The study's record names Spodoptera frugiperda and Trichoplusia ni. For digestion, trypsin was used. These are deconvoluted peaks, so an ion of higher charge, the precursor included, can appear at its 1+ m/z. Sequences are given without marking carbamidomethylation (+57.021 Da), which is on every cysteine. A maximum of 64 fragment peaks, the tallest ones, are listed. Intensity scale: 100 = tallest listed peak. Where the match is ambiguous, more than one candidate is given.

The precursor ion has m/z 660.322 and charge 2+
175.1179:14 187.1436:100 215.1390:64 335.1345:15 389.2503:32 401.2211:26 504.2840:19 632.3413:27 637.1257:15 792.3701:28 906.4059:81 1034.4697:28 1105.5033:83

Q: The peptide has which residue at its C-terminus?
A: That is arginine (R).

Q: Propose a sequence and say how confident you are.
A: TLAQNCGAN(+0.98)TIR
How sure: secure
Could also be: nothing close

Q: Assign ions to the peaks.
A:
- y(1) +R, 175.12
- y(3) +TI, 389.25
- y(4) +N(+0.98), 504.28
- y(6) +GA, 632.34
- y(7) +C, 792.37
- y(8) +N, 906.41
- y(9) +Q, 1034.47
- y(10) +A, 1105.50
- b(2) +TL, 215.14
- a(2), 187.14

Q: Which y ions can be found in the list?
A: y1, y3, y4, y6, y7, y8, y9 and y10.

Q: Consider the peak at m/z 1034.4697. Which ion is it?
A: The peak at m/z 1034.4697 comes from y(9), that is, the last 9 residues (QNCGANTIR), charge 1+.

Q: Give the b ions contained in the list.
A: b2.